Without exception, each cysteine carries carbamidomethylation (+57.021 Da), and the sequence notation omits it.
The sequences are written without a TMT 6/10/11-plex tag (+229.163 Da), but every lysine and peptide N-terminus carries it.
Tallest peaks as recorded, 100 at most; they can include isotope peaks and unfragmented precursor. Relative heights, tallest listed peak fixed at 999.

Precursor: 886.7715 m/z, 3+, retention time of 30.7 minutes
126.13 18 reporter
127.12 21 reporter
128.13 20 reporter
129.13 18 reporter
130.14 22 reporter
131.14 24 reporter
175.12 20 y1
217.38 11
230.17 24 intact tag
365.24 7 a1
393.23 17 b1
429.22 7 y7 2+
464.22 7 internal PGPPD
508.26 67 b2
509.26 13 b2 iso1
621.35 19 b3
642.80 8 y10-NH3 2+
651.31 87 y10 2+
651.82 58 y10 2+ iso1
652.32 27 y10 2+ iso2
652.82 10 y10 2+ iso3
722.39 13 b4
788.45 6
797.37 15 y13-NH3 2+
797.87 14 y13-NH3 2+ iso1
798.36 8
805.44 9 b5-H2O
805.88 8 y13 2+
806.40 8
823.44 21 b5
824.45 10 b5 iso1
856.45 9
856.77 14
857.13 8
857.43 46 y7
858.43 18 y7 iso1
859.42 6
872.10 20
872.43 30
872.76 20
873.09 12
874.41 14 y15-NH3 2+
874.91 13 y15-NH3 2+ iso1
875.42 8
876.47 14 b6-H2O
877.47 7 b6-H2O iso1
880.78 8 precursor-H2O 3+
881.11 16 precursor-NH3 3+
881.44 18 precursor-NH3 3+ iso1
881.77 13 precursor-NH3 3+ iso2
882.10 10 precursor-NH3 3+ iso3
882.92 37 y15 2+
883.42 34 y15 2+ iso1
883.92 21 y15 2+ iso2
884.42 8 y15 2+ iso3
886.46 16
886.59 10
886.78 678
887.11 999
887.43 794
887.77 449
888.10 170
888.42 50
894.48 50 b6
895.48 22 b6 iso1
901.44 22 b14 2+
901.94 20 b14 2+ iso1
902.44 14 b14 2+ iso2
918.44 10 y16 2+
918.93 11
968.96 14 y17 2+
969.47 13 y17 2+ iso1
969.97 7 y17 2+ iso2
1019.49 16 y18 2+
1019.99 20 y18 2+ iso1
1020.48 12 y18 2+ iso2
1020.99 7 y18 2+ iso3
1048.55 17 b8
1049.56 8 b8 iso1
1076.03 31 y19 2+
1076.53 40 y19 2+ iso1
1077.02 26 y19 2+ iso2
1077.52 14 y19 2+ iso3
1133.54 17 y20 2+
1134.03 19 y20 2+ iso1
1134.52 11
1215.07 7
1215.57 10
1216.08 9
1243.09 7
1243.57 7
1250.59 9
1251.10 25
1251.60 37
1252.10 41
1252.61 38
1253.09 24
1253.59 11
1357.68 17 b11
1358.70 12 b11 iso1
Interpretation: YDITTAPGPPDQCRPPQVTCR
Confidence in the match: high
PTMs: only the fixed ones
Formula: C110[13C]4H181N32[15N]O36S2
Error: +1.3 ppm
Protein match: Fibronectin type III domain containing 3a (Fndc3a, A0A8I6AXU9)
Location: 770-790
Precursor neutral mass: 2657.293 Da
Order not shown by the fragments: P7-G8, P9-D11, Q12-R14, P15-C20

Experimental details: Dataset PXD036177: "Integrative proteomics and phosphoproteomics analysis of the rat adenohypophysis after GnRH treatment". The material is from Rattus norvegicus. Sample conditions: material: adenohypophysis; multiplexed conditions: negative control and GnRH (gonadorelin) treated. Digestion of the proteins employed trypsin. Fragmentation was carried out by HCD, with Q Exactive HF as the instrument.